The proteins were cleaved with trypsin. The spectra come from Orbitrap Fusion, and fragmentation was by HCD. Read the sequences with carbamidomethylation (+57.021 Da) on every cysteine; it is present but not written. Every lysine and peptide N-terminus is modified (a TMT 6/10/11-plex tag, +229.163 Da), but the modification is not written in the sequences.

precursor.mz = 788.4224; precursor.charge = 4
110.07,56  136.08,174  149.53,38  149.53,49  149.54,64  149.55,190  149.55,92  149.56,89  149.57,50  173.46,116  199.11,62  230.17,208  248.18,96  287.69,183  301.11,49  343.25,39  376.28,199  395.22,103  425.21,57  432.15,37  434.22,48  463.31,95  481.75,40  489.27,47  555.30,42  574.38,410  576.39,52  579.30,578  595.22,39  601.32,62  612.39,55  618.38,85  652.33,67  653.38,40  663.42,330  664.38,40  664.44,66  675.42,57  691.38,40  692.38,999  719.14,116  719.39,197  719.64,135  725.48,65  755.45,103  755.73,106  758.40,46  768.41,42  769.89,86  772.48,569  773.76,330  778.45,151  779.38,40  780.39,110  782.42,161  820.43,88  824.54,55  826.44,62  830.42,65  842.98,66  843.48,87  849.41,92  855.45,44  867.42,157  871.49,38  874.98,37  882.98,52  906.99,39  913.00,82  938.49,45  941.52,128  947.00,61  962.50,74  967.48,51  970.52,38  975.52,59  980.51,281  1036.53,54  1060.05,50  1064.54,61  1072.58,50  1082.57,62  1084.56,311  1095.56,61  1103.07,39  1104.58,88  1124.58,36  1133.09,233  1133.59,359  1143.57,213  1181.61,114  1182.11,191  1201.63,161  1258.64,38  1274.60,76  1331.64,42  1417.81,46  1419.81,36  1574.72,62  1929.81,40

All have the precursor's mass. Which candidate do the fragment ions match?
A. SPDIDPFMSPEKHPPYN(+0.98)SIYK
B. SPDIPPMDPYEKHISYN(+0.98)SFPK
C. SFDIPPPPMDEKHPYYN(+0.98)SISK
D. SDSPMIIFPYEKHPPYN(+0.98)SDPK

SFDIPPPPMDEKHPYYN(+0.98)SISK, listed as C.

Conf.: 0.90
Assigned peaks: 376.28 [y1], 463.31 [y2], 576.39 [y3], 663.42 [y4], 778.45 [y5], 941.52 [y6], 1104.58 [y7], 1201.63 [y8], 601.32 [y8²⁺], 913.00 [y11²⁺], 970.52 [y12²⁺], 1084.56 [y14²⁺], 1133.09 [y15²⁺], 755.73 [y15³⁺], 1181.61 [y16²⁺], 820.43 [y17³⁺], 579.30 [b3], 692.38 [b4], 906.99 [b12²⁺], 975.52 [b13²⁺], 1124.58 [y15-NH3²⁺], 967.48 [internal PMDEKH], 110.07 [imm. H], 136.08 [imm. Y], 230.17 [intact tag], 1133.59 [y15²⁺+i], 1182.11 [y16²⁺+i]